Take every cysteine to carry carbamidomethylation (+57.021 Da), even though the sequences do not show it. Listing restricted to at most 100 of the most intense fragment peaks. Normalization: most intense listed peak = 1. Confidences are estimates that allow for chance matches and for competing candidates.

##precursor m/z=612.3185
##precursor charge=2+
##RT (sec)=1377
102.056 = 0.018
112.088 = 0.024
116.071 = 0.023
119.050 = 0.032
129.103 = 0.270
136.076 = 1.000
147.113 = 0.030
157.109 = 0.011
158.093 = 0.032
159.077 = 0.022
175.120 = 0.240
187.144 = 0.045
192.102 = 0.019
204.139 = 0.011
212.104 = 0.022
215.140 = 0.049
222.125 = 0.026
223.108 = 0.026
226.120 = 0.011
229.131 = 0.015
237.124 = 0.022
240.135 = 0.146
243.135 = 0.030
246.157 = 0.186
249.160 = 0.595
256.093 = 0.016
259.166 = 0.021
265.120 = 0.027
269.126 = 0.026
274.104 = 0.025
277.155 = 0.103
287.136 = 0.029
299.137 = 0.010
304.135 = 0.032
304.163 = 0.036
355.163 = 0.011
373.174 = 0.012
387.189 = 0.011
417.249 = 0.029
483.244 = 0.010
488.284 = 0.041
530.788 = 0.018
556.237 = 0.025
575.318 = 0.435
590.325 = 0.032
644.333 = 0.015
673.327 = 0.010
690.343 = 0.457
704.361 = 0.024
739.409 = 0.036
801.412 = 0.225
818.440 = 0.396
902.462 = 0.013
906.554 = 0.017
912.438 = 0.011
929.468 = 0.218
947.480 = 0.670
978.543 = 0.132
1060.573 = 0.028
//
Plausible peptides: {"YIEKDSALER": "secure"}
Formula: C53H86N14O19
Mass error: +2.5 ppm
Cleavages seen: 9 of 9
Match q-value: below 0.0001
Protein match: Chaperone protein ClpB (clpB, A0AA87TF51)
Residues: 322-331
Observed mass: 1222.622 Da
Residues the ladder does not order: none
Explained peaks: 102.056 = Imm-E, 112.088 = Imm-R-NH3, 136.076 = Imm-Y, 157.109 = y1-H2O, 158.093 = y1-NH3, 159.077 = internal SA, 175.120 = y1, 215.140 = internal IE-CO, 243.135 = internal IE, 249.160 = a2, 256.093 = internal DSA-H2O, 274.104 = internal DSA, 277.155 = b2, 287.136 = y2-NH3, 304.163 = y2, 355.163 = internal EKD-H2O, 373.174 = internal EKD, 387.189 = internal DSAL, 417.249 = y3, 488.284 = y4, 530.788 = y9^2, 575.318 = y5, 673.327 = y6-NH3, 690.343 = y6, 801.412 = y7-NH3, 818.440 = y7, 902.462 = b8-H2O, 929.468 = y8-H2O, 947.480 = y8, 1060.573 = y9

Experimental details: Experimental condition: material: cell pellet. Proteins were proteolysed with trypsin. MS used: Q Exactive.